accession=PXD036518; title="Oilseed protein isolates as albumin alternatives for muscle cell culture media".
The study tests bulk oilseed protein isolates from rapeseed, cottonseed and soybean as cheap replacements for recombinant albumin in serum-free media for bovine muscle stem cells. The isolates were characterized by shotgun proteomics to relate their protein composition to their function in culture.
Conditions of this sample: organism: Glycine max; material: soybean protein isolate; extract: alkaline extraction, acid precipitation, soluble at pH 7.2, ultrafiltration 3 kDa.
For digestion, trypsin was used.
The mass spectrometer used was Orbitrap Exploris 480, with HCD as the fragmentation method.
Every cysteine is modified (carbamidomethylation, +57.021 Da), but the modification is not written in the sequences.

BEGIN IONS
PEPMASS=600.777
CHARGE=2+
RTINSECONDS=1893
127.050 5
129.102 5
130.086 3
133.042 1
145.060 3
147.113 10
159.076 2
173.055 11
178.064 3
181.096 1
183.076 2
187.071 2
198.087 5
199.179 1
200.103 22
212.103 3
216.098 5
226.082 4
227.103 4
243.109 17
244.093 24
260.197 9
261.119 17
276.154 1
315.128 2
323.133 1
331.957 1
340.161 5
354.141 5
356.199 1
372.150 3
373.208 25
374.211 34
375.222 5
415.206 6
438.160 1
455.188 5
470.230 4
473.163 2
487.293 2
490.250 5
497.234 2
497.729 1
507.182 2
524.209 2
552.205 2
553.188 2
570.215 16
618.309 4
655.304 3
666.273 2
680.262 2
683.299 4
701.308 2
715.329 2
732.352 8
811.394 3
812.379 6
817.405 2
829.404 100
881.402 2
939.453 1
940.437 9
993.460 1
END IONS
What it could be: {"GDAQPNQDDLK": "firm"}
Modifications: none
Molecular formula: C48H77N15O21
Calculated monoisotopic mass: 1199.5418 Da
Intensity explained: 71%
Protein: Bet v I/Major latex protein domain-containing protein (LOC100527731, C6T588)
Position in protein: 124-134
Organism: Glycine max
Stretches of unproven order: G1-D2
Interpreted peaks:
ion	m/z
y7	829.404
b3	244.093
internal AQ	200.103
internal NQ	243.109
internal PNQDD	570.215
b2	173.055
y1	147.113
y2	260.197
y8-17	940.437
y6	732.352
y7^2+	415.206
y7-17	812.379
internal PNQD	455.188
a3	216.098
y1-18	129.102
y4	490.250
b4-18	354.141
y3	375.222
internal QPN	340.161
y5	618.309
internal PNQDDL	683.299
y8-18^2+	470.230
b3-18	226.082
a2	145.060
y1-17	130.086
internal PN	212.103
y7-18	811.394
b4	372.150
internal DA	187.071
internal DA-28	159.076
internal NQDD	473.163
y6-17	715.329
internal DAQ	315.128
y8-18	939.453